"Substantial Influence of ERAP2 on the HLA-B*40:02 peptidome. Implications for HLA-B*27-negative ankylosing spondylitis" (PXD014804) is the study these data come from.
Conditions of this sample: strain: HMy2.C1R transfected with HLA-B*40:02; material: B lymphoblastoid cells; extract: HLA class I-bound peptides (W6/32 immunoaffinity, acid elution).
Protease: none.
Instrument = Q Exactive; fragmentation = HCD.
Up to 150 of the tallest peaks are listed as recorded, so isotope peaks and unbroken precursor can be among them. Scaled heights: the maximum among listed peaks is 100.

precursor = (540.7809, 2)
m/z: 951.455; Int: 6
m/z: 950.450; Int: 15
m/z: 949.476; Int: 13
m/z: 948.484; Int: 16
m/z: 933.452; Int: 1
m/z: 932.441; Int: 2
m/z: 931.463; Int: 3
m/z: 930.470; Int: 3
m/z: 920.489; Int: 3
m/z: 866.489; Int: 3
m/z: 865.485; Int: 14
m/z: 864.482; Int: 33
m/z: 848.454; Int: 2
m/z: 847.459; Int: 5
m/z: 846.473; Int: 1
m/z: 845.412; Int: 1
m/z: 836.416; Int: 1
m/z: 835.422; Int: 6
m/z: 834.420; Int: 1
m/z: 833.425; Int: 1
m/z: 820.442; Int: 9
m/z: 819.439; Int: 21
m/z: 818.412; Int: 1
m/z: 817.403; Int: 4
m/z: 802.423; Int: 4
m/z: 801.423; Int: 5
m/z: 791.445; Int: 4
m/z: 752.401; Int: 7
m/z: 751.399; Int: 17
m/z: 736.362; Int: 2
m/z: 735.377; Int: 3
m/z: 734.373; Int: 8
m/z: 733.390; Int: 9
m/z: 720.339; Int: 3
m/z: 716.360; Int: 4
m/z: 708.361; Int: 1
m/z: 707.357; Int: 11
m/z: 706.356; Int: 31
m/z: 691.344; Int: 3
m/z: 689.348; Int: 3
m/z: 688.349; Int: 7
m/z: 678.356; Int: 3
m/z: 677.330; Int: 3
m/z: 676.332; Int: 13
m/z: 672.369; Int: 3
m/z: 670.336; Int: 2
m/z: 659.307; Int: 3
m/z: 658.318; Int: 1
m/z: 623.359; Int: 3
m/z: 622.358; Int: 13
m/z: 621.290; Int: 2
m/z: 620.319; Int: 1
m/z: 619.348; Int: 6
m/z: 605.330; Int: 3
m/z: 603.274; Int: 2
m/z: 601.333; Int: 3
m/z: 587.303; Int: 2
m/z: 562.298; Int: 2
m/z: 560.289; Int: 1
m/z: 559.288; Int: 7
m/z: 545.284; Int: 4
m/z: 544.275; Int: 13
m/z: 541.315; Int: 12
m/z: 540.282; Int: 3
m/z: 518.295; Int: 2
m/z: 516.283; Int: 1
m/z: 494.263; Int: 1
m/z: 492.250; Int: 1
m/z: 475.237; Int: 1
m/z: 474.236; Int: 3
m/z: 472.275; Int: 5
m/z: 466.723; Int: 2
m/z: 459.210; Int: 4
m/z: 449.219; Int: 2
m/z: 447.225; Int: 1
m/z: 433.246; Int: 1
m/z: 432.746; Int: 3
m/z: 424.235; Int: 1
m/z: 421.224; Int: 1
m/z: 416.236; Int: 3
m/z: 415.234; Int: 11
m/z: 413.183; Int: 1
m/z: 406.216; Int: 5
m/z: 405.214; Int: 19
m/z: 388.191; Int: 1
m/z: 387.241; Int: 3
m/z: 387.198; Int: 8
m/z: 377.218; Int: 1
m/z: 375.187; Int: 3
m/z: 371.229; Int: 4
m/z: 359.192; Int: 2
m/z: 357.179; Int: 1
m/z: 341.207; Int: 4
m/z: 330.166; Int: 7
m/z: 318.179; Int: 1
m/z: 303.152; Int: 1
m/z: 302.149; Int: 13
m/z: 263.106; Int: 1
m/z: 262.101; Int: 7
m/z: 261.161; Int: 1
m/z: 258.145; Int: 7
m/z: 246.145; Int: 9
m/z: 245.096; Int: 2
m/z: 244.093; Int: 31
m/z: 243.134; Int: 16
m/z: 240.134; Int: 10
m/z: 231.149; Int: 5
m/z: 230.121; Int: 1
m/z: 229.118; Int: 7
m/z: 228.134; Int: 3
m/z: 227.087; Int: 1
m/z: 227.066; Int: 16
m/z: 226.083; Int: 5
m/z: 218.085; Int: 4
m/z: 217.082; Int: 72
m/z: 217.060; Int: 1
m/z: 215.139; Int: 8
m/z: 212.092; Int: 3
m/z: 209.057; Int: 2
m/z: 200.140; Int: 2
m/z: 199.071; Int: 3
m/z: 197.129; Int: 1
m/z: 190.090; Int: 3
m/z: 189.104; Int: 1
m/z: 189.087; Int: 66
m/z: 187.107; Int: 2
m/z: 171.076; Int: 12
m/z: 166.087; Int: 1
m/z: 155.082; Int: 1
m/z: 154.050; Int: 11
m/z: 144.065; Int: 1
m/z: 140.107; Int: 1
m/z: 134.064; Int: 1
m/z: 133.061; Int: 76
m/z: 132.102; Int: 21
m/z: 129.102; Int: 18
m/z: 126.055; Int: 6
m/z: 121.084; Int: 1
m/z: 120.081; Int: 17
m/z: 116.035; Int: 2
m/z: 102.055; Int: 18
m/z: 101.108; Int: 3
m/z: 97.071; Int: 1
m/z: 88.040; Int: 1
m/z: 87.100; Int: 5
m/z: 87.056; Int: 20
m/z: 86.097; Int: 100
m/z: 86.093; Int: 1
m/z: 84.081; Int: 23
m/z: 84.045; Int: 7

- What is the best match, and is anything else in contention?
  SELEKTFNL (firm)

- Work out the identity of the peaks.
  84.045 -> imm(E-H2O) | 84.081 -> imm(K-NH3) | 86.097 -> imm(L/I) | 87.056 -> imm(N) | 87.100 -> imm(L/I) 13C | 101.108 -> imm(K) | 102.055 -> imm(E) | 120.081 -> imm(F) | 121.084 -> imm(F) 13C | 132.102 -> y1 | 189.087 -> a2 | 190.090 -> a2 13C | 199.071 -> b2-H2O | 215.139 -> internal EL-CO | 217.082 -> b2 | 218.085 -> b2 13C | 228.134 -> y2-H2O | 229.118 -> y2-NH3 | 230.121 -> y2-NH3 13C | 243.134 -> internal EL | 246.145 -> y2 | 330.166 -> b3 | 359.192 -> internal EKT | 371.229 -> internal LEK | 377.218 -> internal KTF | 424.235 -> y7-NH3^2 | 432.746 -> y7^2 | 433.246 -> y7^2 13C | 459.210 -> b4 | 466.723 -> b8-NH3^2 | 472.275 -> internal LEKT | 494.263 -> y4 | 587.303 -> b5 | 605.330 -> y5-NH3 | 622.358 -> y5 | 623.359 -> y5 13C | 670.336 -> b6-H2O | 688.349 -> b6 | 689.348 -> b6 13C | 733.390 -> y6-H2O | 734.373 -> y6-NH3 | 735.377 -> y6-NH3 13C | 751.399 -> y6 | 752.401 -> y6 13C | 817.403 -> b7-H2O | 818.412 -> b7-H2O 13C | 835.422 -> b7 | 846.473 -> y7-H2O | 847.459 -> y7-NH3 | 848.454 -> y7-NH3 13C | 864.482 -> y7 | 865.485 -> y7 13C | 866.489 -> y7 13C2 | 932.441 -> b8-NH3 | 933.452 -> b8-NH3 13C
Likely also present: KEFPGFLEN (2+), giving 133.061 -> y1 | 258.145 -> b2 | 375.187 -> y3 | 405.214 -> b3 | 559.288 -> b5 | 676.332 -> y6 | 706.356 -> b6 | 819.439 -> b7 | 948.484 -> b8